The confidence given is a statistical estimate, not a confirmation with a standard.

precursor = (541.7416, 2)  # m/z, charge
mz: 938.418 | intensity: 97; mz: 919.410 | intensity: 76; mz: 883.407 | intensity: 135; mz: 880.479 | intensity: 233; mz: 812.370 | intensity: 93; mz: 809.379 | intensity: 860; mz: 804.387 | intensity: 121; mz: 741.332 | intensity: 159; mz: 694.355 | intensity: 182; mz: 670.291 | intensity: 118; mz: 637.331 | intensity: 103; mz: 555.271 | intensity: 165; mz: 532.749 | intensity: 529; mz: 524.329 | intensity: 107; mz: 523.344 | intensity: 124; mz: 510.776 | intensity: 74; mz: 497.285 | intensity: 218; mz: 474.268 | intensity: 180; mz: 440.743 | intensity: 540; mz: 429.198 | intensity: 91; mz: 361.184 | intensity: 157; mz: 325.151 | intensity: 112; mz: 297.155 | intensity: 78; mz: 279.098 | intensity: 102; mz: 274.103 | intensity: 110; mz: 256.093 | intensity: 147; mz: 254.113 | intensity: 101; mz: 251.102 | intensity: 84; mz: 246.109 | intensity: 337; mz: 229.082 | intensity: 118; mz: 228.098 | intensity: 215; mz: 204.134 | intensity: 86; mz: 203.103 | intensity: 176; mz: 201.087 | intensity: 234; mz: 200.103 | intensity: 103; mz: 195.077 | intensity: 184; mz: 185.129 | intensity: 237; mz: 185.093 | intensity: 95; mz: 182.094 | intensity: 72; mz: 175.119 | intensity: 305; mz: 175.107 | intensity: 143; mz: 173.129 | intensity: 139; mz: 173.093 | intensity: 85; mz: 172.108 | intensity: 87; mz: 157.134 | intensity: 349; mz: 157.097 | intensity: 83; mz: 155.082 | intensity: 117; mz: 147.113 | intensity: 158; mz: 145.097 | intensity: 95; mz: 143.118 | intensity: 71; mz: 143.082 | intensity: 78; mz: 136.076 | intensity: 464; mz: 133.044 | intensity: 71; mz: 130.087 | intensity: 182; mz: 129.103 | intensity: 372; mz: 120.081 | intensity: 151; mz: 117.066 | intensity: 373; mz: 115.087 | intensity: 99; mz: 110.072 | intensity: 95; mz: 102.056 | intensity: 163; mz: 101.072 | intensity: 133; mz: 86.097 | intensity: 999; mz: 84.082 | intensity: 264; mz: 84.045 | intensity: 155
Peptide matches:
1. YDSDQLADR: very strong, 99%
Modifications: none | Formula: C44H67N13O19 | Monoisotopic mass: 1081.4676 Da | Precursor mass error: +1.0 ppm | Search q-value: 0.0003 | Residues the ladder does not order: S3-Q5, A7-D8
Marked peaks: {"175.12": "y1+ +R", "361.18": "y3+ +AD", "474.27": "y4+ +L", "804.39": "y7+ +SDQ", "919.41": "y8+ +D", "279.10": "b2+ +YD", "251.10": "a2+", "84.05": "immonium Q-NH3", "86.10": "immonium L/I", "101.07": "immonium Q", "136.08": "immonium Y"}

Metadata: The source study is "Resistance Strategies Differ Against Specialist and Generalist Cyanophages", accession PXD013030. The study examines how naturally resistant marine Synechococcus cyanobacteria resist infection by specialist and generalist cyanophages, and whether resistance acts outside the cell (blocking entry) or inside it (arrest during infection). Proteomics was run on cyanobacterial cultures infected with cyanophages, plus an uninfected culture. Sample details: organism: Synechococcus; treatment: cyanophage infection. The peptides come from proteins digested with trypsin. MS instrument: Q Exactive | fragmentation: HCD.